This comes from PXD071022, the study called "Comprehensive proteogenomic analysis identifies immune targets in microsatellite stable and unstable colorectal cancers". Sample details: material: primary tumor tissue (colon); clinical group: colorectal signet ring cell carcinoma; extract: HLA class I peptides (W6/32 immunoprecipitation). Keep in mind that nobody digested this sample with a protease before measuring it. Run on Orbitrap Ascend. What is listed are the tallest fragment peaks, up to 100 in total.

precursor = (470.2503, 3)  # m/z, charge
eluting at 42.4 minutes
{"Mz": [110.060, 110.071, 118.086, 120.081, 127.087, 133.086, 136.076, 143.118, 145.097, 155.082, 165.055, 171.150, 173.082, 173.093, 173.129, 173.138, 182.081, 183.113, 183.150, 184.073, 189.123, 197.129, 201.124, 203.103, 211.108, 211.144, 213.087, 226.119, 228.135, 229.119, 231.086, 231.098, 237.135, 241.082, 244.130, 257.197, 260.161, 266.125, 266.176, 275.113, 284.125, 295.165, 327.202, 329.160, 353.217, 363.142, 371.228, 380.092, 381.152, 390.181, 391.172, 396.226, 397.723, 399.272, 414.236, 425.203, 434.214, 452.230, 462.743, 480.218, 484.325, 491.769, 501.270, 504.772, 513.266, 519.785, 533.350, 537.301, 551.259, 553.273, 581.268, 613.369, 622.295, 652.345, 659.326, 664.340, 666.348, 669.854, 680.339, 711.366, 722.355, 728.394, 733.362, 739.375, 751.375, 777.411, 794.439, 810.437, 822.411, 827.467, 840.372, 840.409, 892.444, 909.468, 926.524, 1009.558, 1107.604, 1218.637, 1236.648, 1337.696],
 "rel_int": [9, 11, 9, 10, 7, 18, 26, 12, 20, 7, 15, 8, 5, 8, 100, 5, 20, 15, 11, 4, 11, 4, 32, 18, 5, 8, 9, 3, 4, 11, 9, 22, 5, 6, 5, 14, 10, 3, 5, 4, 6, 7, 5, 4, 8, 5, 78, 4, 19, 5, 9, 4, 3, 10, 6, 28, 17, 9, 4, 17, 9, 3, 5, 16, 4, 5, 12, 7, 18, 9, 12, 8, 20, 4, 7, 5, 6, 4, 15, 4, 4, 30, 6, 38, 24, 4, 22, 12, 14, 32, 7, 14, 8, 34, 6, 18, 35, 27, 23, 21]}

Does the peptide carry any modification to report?
Negative.

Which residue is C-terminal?
Y, that is, tyrosine.

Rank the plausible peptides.
ATEVVDKEKNLY (99%)

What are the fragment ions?
136.08 immonium Y | 145.10 a2 | 155.08 b2-H2O | 173.09 b2 | 182.08 y1 | 284.13 b3-H2O | 295.17 y2 | 397.72 y6^2 | 491.77 b9-H2O^2 | 501.27 internal-DKEK | 504.77 y8^2 | 537.30 y4 | 666.35 y5 | 777.41 y6-NH3 | 794.44 y6 | 892.44 y7-NH3 | 909.47 y7 | 1107.60 y9 | 1218.64 y10-H2O | 1236.65 y10 | 1337.70 y11